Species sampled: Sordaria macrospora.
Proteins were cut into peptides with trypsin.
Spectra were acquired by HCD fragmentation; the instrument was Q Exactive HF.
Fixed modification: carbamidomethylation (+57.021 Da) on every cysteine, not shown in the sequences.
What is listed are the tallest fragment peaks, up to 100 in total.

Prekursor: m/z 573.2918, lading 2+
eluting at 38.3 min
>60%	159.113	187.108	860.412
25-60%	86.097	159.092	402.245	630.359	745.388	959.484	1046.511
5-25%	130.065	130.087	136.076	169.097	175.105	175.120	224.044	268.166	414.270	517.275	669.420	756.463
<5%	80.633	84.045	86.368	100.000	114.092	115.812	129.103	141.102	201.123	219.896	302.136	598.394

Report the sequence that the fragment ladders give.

Since the precursor at m/z 573.2918 has charge 2+, its neutral mass is 1144.569 Da.

Take water plus a proton (19.018) as the start and read the y series from the C-terminus:
y1 175.120: +156.102 = R
y3 402.245: +227.125 = a gap consistent with A + R, or L/I + N, or Q + V
y4 517.275: +115.030 = D
y5 630.359: +113.084 = L/I
y6 745.388: +115.029 = D
y7 860.412: +115.024 = D
y8 959.484: +99.072 = V
y9 1046.511: +87.027 = S
Gap between the last y ion and the whole peptide (MH+): 99.07 = V

These singly charged ions give only part of the sequence: VSVDDLD<227.125>R. Read L as L or I.

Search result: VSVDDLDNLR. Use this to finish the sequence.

The gap of 227.125 is NL, calculated 227.127.
Peptide mass: 1144.572 Da (calculated).

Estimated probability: 99%
Matched peaks: 175.120 (y1), 402.245 (y3), 517.275 (y4), 630.359 (y5), 745.388 (y6), 860.412 (y7), 959.484 (y8), 1046.511 (y9), 187.108 (b2), 169.097 (b2-18), 268.166 (b3-18), 159.113 (a2), 302.136 (int. SVD), 86.097 (imm(L/I))